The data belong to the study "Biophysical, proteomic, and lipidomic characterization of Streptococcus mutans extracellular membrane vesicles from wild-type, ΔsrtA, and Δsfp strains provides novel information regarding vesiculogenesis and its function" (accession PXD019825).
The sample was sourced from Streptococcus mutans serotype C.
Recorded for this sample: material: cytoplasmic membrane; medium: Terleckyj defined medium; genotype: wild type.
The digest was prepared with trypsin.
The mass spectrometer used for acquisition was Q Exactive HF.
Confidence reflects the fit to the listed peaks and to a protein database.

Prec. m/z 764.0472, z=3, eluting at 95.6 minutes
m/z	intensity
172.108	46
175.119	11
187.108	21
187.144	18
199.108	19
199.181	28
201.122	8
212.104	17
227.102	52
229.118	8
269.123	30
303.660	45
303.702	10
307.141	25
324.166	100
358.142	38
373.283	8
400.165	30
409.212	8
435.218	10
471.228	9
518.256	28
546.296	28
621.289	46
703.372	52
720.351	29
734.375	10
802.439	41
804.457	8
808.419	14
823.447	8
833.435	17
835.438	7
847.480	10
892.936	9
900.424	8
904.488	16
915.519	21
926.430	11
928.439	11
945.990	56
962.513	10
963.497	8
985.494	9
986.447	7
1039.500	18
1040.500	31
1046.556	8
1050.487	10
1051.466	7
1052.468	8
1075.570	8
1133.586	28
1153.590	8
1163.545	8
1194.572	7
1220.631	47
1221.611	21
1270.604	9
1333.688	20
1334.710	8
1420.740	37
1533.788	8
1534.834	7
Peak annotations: 518.26 = y5+, 703.37 = y7+ +GK, 802.44 = y8+ +V, 915.52 = y9+ +I, 1046.56 = y10+ +M, 1133.59 = y11+ +S, 1220.63 = y12+ +S, 1333.69 = y13+ +L, 1420.74 = y14+ +S, 945.99 = y18++, 212.10 = b3+ +GGP, 269.12 = b4+ +G, 400.17 = b5+ +M, 358.14 = int. MPE, 471.23 = int. PEML
Proposed sequence: GGPGMPEMLSLSSMIVGKGQGEK
Probability: 99%
Mass error: +1.3 ppm
Matched intensity: 36%
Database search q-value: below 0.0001
Observed mass: 2289.120 Da
Another precursor seems to contribute: DVSFYLEKGETLAIVGESGSGK [z=3] - 435.22 = y5+, 720.35 = y8+, 833.44 = y9+, 1039.50 = b9+